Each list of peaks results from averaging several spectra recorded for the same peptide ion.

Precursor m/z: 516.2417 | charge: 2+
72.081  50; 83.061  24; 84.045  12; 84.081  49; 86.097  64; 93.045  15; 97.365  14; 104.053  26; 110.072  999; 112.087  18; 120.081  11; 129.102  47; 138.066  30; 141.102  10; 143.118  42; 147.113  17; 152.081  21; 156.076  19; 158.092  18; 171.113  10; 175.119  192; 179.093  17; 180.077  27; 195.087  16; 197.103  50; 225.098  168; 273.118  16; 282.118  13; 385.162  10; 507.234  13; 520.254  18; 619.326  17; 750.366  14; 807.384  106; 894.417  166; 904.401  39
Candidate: HSGMVMVDR (almost certain, 99%)
Modifications: none
Formula: C41H70N14O13S2
Matched intensity: 79%
Cleavages seen: 6 of 8
Stretches of unproven order: M6-D8
What each peak is:
| m/z | ion |
|---|---|
| 72.081 | Imm-V |
| 104.053 | Imm-M |
| 110.072 | Imm-H |
| 112.087 | Imm-R-NH3 |
| 158.092 | y1-NH3 |
| 175.119 | y1 |
| 197.103 | a2 |
| 225.098 | b2 |
| 273.118 | y2-NH3 |
| 282.118 | b3 |
| 507.234 | precursor-H2O²⁺ |
| 520.254 | y4 |
| 619.326 | y5 |
| 750.366 | y6 |
| 807.384 | y7 |
| 894.417 | y8 |

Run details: Organism of origin: Escherichia coli. Precursors were fragmented using HCD.